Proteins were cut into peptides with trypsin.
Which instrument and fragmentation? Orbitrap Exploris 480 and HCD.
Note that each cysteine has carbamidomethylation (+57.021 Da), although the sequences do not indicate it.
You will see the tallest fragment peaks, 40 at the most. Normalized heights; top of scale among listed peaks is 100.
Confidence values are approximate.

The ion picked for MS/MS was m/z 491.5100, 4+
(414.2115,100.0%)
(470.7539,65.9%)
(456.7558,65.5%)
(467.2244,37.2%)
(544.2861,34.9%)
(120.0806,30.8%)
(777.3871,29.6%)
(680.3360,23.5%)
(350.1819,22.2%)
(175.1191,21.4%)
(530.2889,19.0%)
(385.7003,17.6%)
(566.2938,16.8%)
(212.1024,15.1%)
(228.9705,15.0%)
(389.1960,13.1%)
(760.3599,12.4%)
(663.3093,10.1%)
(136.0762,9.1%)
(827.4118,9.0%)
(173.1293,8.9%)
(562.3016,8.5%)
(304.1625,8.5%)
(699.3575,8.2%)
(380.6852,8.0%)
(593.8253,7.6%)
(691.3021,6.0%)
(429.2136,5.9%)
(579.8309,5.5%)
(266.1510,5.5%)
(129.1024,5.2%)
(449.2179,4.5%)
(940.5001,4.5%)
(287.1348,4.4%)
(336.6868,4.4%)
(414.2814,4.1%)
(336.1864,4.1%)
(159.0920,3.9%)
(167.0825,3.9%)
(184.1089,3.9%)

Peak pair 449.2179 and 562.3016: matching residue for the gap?
The difference is 113.0837, which corresponds to leucine or isoleucine (L/I), residue mass 113.0841.

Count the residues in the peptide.
16 amino acid residues.

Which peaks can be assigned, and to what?
Imm-F 120.08, Imm-Y 136.08, y1 175.12, int(PN-CO) 184.11, int(PN) 212.10, y2-NH3 287.13, y2 304.16, b5(2+) 350.18, y6-NH3(2+) 380.69, b6(2+) 385.70, y6(2+) 389.20, b7(2+) 414.21, b3 449.22, y3 467.22, b4-H2O 544.29, b4 562.30, y4 566.29, b10(2+) 593.83, y5-NH3 663.31, y5 680.34, b5 699.36, y6-NH3 760.36, y6 777.39, b7 827.41

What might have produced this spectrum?
1. RYELHAGVFIPNVYER | 99%

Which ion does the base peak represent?
The peak at m/z 414.2115 is the ion b7(2+), which here means the first 7 residues (RYELHAG), charge 2+.

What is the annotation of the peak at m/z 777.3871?
Peak m/z 777.3871 -> y6: the last 6 residues (PNVYER), charge 1+.